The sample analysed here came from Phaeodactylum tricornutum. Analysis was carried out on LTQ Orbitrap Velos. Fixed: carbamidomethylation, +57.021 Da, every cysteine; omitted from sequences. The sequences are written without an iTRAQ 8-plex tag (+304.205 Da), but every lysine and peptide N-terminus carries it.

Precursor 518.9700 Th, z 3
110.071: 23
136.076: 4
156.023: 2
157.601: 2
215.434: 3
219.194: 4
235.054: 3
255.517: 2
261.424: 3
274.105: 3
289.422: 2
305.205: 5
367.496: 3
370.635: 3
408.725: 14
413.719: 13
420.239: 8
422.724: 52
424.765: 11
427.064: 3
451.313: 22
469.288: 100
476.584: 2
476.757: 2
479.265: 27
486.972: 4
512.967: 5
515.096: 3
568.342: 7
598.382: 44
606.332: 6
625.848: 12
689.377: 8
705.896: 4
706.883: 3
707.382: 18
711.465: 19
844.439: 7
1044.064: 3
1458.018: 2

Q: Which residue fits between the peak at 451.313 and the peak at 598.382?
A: Taking the difference yields 147.069, in agreement with phenylalanine (F), residue mass 147.068.

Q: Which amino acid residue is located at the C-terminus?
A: Lysine, written K.

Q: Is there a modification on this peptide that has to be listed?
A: No, none.

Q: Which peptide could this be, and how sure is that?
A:
- DVSTHLFK (99%)

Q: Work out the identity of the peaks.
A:
y1: 451.313
y2: 598.382
y3: 711.465
y4++: 424.765
y7++: 568.342
b1: 420.239
b3: 606.332
b4: 707.382
b5: 844.439
b5++: 422.724
b6++: 479.265
b4-H2O: 689.377
b5-H2O++: 413.719
p-H2O+++: 512.967
imm. H: 110.071
cleaved tag: 305.205

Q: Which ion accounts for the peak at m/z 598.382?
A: At m/z 598.382 the ion is y2, which denotes the last 2 residues (FK), charge 1+.

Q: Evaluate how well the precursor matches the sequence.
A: With a calculated m/z of 518.9748, the error comes to -9.3 ppm.

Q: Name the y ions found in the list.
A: y1, y2, y3, y4 and y7.

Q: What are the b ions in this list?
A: b1, b3, b4, b5 and b6.